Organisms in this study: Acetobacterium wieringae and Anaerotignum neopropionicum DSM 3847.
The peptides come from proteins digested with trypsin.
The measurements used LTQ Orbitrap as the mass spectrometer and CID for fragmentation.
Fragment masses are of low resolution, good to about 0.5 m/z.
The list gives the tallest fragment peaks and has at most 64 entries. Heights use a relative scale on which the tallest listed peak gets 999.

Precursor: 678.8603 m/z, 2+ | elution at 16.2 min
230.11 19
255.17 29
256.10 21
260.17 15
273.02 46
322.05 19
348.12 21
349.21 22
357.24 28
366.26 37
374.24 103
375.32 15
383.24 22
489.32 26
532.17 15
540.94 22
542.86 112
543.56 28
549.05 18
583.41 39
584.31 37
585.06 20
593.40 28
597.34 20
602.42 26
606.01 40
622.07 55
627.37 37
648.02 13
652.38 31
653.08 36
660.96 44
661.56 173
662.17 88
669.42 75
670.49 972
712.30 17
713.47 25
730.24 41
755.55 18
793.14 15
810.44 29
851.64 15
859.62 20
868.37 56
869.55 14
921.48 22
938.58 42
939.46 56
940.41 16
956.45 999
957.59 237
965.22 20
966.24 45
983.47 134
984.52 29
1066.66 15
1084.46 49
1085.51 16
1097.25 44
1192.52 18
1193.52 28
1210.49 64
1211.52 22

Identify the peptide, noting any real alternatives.
NGTKPEQIDNLK
Conf.: confident
Alternative assignments: none found

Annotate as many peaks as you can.
956.45 is y8, 957.59 is y8 13C, 983.47 is b9, 542.86 is y9^2+, 374.24 is y3, 1210.49 is b11, 939.46 is y8-17, 868.37 is b8, 1084.46 is y9, 273.02 is b3, 966.24 is b9-17, 1097.25 is b10, 730.24 is y6, 627.37 is b6, 255.17 is b3-18, 984.52 is b9 13C, 593.40 is y10^2+, 1193.52 is b11-17, 489.32 is y4, 602.42 is y5, 1211.52 is b11 13C, 383.24 is b4-18, 1085.51 is y9 13C, 940.41 is y8-17 13C, 375.32 is y3 13C, 869.55 is b8 13C

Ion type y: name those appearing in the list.
y3, y4, y5, y6, y8, y9 and y10.